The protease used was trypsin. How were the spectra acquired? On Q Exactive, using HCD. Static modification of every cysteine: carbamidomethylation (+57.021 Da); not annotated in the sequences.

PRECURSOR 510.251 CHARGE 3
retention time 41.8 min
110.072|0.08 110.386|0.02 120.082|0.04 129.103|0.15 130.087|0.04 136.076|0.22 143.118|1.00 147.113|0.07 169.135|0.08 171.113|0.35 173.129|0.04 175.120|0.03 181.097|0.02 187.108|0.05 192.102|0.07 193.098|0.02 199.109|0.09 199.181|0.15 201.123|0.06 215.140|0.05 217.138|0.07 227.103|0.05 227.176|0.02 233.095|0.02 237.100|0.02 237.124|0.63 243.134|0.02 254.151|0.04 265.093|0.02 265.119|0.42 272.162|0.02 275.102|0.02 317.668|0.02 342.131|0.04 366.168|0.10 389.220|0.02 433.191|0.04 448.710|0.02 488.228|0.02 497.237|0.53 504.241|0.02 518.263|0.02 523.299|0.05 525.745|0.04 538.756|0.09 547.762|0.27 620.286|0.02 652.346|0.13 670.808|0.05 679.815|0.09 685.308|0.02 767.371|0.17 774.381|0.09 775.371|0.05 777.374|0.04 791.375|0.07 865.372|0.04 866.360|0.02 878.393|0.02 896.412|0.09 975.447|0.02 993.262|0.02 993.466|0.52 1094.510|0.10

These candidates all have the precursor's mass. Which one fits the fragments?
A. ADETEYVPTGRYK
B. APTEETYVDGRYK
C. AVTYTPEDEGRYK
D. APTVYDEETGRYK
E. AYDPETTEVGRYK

Option C. Matches (b and y ions) = 2 for A, 2 for B, 13 for C, 2 for D and 2 for E.

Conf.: 99%
Annotated peaks: a2 at 143.118 | int. TY-CO at 237.124 | y8(2+) at 497.237 | y8 at 993.466 | int. TY at 265.119 | b2 at 171.113 | y9(2+) at 547.762 | immonium Y at 136.076 | y6 at 767.371 | y1-H2O at 129.103 | y5 at 652.346 | y9 at 1094.510 | int. TYT at 366.168 | y7 at 896.412 | y11(2+) at 679.815 | int. TP at 199.109 | y9-H2O(2+) at 538.756 | y1 at 147.113 | int. VT at 201.123 | int. PE at 227.103 | y11-H2O(2+) at 670.808 | y4 at 523.299 | int. PED at 342.131 | y1-NH3 at 130.087 | int. VT-CO at 173.129 | b3-H2O at 254.151 | y8-H2O(2+) at 488.228 | y7(2+) at 448.710 | y8-H2O at 975.447 | b5-H2O at 518.263 | int. TP-H2O at 181.097 | b3 at 272.162 | precursor-H2O(3+) at 504.241 | y7-H2O at 878.393 | y10-H2O(2+) at 620.286 | y5-H2O(2+) at 317.668